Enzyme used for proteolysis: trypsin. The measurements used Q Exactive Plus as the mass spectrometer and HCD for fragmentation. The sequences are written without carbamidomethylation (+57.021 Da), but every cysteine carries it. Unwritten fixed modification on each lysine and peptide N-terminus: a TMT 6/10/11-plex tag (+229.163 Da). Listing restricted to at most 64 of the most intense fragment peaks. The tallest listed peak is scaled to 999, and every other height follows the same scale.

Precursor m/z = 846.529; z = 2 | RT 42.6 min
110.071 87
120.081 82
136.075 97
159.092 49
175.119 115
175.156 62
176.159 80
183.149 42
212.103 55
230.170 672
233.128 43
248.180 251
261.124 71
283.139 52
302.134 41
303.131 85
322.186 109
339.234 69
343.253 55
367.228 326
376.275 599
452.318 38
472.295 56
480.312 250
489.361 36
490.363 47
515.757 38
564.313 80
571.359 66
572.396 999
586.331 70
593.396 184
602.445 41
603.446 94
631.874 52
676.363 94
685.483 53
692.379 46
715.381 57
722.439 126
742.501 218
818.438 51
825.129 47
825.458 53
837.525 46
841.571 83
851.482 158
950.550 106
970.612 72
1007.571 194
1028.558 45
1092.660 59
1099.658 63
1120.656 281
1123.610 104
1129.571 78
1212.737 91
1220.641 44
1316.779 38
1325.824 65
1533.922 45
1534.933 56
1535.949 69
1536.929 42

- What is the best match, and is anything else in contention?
  HLLEEVGIPVK
ID confidence: firm, 99%

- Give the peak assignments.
  immonium H (110.071), whole tag (230.170), a1 (339.234), b1 (367.228), y1 (376.275), a2 (452.318), b2 (480.312), y3 (572.396), b3 (593.396), y4 (685.483), b4 (722.439), y5 (742.501), precursor-H2O 2+ (837.525), y6 (841.571), b5 (851.482), b6 (950.550), y7 (970.612), b7 (1007.571), a8 (1092.660), y8 (1099.658), b8 (1120.656), y9 (1212.737), b10 (1316.779), y10 (1325.824)

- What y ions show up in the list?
  y1, y3, y4, y5, y6, y7, y8, y9 and y10.